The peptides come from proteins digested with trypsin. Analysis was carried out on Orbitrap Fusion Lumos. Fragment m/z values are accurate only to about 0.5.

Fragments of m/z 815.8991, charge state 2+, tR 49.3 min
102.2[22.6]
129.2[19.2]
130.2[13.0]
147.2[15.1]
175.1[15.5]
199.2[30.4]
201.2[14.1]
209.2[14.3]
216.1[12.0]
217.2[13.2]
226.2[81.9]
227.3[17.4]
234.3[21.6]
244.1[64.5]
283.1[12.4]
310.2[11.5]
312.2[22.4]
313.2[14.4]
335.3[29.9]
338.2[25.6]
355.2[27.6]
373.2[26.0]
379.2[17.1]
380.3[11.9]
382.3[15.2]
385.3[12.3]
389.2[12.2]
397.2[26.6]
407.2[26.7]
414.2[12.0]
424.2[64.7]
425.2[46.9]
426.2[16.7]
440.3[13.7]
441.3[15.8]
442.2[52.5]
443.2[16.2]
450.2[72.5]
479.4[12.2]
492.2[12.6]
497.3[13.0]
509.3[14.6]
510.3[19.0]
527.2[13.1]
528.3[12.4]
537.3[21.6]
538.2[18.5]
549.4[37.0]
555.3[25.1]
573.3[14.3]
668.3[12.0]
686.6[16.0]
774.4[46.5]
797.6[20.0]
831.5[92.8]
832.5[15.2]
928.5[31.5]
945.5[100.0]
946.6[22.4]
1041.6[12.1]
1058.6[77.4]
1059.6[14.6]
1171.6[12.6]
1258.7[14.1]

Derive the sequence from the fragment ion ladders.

For precursor m/z 815.8991 and charge 2+: neutral mass 1629.784 Da.

y series, read from the C-terminus, starting from water plus a proton (19.018):
y1 147.2: +128.2 = K/Q
y2 234.3: +87.1 = S
y3 335.3: +101.0 = T
y4 450.2: +114.9 = D
y5 549.4: +99.2 = V
y7 774.4: +225.0 = possibly K/Q + P (order not shown)
y8 831.5: +57.1 = G
y9 945.5: +114.0 = N
y10 1058.6: +113.1 = L/I
y11 1171.6: +113.0 = L/I
y12 1258.7: +87.1 = S
MH+ minus the last y ion: 372.1 = perhaps W + W

Here is the b series, read from the N-terminus and starting from a proton (1.007):
b2 244.1: +243.1 = possibly D + K/Q, or E + N, or G + W, or R + S (order not shown)
b3 373.2: +129.1 = E
b5 573.3: +200.1 = possibly A + E, or L/I + S, or T + V (order not shown)

These steps get as far as [gap 243.1]ESLLNG[gap 225.0]VDTS(K/Q), leaving the gaps open. Leu and Ile weigh the same, so both are written L.

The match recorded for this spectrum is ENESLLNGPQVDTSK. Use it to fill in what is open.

Gap 243.1 -> EN (243.086)
Gap 225.0 -> PQ (225.111)
Total: 1629.785 Da calculated, 1629.784 Da from the precursor.

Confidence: secure
Ions assigned: {"y1": 147.2, "y2": 234.3, "y3": 335.3, "y4": 450.2, "y5": 549.4, "y7": 774.4, "y8": 831.5, "y9": 945.5, "y10": 1058.6, "y11": 1171.6, "y12": 1258.7, "b2": 244.1, "b3": 373.2, "b5": 573.3, "y1-H2O": 129.2, "y2-NH3": 217.2, "y9-NH3": 928.5, "y10-NH3": 1041.6, "b2-H2O": 226.2, "b3-H2O": 355.2, "b4-H2O": 442.2, "b5-H2O": 555.3, "b6-H2O": 668.3, "a1": 102.2, "a2 or y2-H2O": 216.1, "y8 isotope": 832.5, "y9 isotope": 946.6, "y10 isotope": 1059.6}